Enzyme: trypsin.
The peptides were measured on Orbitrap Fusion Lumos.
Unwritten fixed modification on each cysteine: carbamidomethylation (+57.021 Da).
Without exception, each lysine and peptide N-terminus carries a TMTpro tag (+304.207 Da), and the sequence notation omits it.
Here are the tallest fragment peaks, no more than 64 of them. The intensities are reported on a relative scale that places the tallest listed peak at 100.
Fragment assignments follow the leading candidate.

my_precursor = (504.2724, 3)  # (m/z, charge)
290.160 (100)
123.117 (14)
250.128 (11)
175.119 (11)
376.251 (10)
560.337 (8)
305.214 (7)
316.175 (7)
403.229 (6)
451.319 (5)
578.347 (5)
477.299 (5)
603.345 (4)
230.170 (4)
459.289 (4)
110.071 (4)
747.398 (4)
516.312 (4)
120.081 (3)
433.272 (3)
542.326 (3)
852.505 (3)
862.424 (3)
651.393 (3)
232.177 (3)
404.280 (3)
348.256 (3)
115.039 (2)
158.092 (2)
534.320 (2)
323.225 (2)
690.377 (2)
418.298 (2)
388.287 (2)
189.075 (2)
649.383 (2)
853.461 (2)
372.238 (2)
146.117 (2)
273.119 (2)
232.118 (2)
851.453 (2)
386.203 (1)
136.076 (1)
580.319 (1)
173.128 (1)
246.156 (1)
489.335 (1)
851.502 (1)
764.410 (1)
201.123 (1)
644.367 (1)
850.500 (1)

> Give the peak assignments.
- 158.09: y1-17
- 175.12: y1
- 273.12: y2-17
- 305.21: tag ion
- 348.26: a1
- 376.25: b1
- 386.20: y3-17
- 403.23: y3
- 459.29: b2-18
- 477.30: b2
- 516.31: y4
- 560.34: b3-18
- 578.35: b3
- 603.35: y5
- 649.38: b4
- 690.38: y6
- 747.40: y7
- 764.41: b5
- 862.42: y8

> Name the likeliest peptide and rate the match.
ATTADGSSILDR
Probability: 0.99

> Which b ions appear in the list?
b1, b2, b3, b4 and b5.